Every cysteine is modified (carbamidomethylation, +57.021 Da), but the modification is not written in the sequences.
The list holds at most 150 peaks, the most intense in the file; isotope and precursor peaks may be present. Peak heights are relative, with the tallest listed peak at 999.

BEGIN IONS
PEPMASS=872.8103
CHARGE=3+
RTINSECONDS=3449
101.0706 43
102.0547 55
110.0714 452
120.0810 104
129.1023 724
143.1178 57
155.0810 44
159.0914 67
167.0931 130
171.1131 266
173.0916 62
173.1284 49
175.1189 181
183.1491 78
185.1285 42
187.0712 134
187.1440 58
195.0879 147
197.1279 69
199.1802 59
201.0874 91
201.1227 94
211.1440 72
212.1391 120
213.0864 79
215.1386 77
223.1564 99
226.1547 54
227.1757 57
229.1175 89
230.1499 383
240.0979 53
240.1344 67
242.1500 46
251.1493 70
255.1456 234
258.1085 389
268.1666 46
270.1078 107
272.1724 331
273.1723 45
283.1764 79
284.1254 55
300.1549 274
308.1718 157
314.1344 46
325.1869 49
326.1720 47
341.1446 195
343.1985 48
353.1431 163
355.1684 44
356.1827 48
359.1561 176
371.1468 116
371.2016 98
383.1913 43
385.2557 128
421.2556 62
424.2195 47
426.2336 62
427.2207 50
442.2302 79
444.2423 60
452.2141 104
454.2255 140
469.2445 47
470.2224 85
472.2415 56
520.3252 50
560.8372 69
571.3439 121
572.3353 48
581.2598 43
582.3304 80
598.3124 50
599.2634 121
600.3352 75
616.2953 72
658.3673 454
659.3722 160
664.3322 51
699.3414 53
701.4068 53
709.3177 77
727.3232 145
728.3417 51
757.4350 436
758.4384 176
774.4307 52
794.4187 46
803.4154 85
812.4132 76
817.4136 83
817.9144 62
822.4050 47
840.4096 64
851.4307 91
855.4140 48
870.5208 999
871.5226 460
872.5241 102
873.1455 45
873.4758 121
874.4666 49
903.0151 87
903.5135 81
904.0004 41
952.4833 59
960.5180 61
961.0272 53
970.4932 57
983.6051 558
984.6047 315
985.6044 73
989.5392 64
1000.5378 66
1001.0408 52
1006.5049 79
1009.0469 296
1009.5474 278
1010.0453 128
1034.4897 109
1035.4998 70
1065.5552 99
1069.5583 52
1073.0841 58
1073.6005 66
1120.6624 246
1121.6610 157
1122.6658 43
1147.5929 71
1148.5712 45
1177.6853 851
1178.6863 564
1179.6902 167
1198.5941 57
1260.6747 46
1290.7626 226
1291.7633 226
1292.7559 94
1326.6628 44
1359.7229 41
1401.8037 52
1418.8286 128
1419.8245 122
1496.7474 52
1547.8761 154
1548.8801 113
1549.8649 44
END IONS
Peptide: IGEATKPDGTVEQIGHILVSWLPR
Match confidence: secure
Modifications: none
Formula: C118H190N32O35
Precursor mass error: +0.7 ppm
Explained intensity: 76%
Marked peaks:
imm Q	101.0706
imm E	102.0547
imm H	110.0714
a2	143.1178
internal AT-H2O	155.0810
imm W	159.0914
internal GH-CO	167.0931
b2	171.1131
internal AT	173.0916
internal TV-CO	173.1284
y1	175.1189
internal LP-CO	183.1491
internal GE	187.0712
internal GH	195.0879
internal IL-CO	199.1802
internal EA	201.0874
internal TV	201.1227
internal LP	211.1440
internal TK-H2O	212.1391
internal PD	213.0864
internal HI-CO	223.1564
internal KP	226.1547
internal IL	227.1757
internal VE	229.1175
internal TK	230.1499
internal EQ-H2O	240.0979
internal QI	242.1500
internal HI	251.1493
y2-NH3	255.1456
internal EQ	258.1085
internal PDG	270.1078
y2	272.1724
b3	300.1549
internal IGH	308.1718
internal GEAT	359.1561
y3	385.2557
internal IGHI	421.2556
internal TKPD	442.2302
a5	444.2423
b5-H2O	454.2255
internal PDGTV	470.2224
b5	472.2415
y9(2+)	560.8372
b6-H2O	582.3304
internal PDGTVE	599.2634
b6	600.3352
y5	658.3673
y5 M+1	659.3722
y12-NH3(2+)	701.4068
y6	757.4350
y6 M+1	758.4384
y13(2+)	774.4307
b8	812.4132
b16(2+)	817.4136
b16(2+) M+1	817.9144
b9-H2O	851.4307
y7	870.5208
y7 M+1	871.5226
y7 M+2	872.5241
y16(2+)	903.0151
y16(2+) M+1	903.5135
b10-H2O	952.4833
y17(2+)	960.5180
y17(2+) M+1	961.0272
b10	970.4932
y8	983.6051
y8 M+1	984.6047
y8 M+2	985.6044
y18-NH3(2+)	1000.5378
y18-NH3(2+) M+1	1001.0408
y18(2+)	1009.0469
y18(2+) M+1	1009.5474
y18(2+) M+2	1010.0453
b11	1069.5583
y19(2+)	1073.0841
y9	1120.6624
y9 M+1	1121.6610
y9 M+2	1122.6658
y10	1177.6853
y10 M+1	1178.6863
y10 M+2	1179.6902
b12	1198.5941
y11	1290.7626
y11 M+1	1291.7633
y11 M+2	1292.7559
b13	1326.6628
y12-NH3	1401.8037
y12	1418.8286
y12 M+1	1419.8245
b15	1496.7474
y13	1547.8761
y13 M+1	1548.8801

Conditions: Experimental condition: run type: standard. Fragmented by HCD. The peptides are synthetic standards.